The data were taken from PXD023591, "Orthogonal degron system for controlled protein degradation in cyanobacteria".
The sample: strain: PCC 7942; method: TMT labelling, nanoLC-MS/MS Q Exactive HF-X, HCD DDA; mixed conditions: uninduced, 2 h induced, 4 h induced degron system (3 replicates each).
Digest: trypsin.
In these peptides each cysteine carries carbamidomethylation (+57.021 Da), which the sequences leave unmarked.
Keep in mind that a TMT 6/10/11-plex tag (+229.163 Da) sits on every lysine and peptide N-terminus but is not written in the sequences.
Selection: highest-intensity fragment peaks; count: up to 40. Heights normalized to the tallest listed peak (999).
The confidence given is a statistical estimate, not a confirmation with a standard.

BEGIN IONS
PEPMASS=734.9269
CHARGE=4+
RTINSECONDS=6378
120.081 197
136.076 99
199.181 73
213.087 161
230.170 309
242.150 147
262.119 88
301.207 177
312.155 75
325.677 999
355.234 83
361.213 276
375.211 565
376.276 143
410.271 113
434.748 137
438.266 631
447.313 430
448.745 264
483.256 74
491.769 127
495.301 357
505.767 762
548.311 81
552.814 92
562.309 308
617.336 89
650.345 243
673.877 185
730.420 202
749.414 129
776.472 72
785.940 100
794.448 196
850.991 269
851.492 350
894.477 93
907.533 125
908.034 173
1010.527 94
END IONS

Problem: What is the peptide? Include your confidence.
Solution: AHPDVFNLLLQLLEDGRLTDAK
Est. probability: 0.90

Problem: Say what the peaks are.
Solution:
m/z 325.677: b4++
m/z 505.767: b7++
m/z 438.266: b2
m/z 375.211: b5++
m/z 447.313: y2
m/z 495.301: y7++
m/z 851.492: y13++ isotope
m/z 230.170: tag ion
m/z 562.309: b8++
m/z 850.991: y13++
m/z 448.745: b6++
m/z 650.345: b4
m/z 730.420: y11++
m/z 120.081: Imm-F
m/z 794.448: y12++
m/z 673.877: y10++
m/z 301.207: b1
m/z 908.034: y14++ isotope
m/z 213.087: int(PD)
m/z 242.150: int(LQ)
m/z 376.276: y1
m/z 749.414: b5
m/z 907.533: y14++
m/z 410.271: a2
m/z 785.940: y12-NH3++
m/z 1010.527: b7
m/z 552.814: y8++
m/z 617.336: y9++
m/z 262.119: int(FN)
m/z 355.234: int(LLQ)
m/z 312.155: int(PDV)
m/z 776.472: y5

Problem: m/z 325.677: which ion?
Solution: m/z 325.677 = b4++; the first 4 residues (AHPD), charge 2+.

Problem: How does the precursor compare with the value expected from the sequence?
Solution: The calculated value is m/z 734.9207, and the resulting error is +8.4 ppm.

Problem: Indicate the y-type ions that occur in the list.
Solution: y1, y2, y5, y7, y8, y9, y10, y11, y12, y13 and y14.

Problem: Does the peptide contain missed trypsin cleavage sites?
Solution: The missed-cleavage count is 1, with no cut after R17.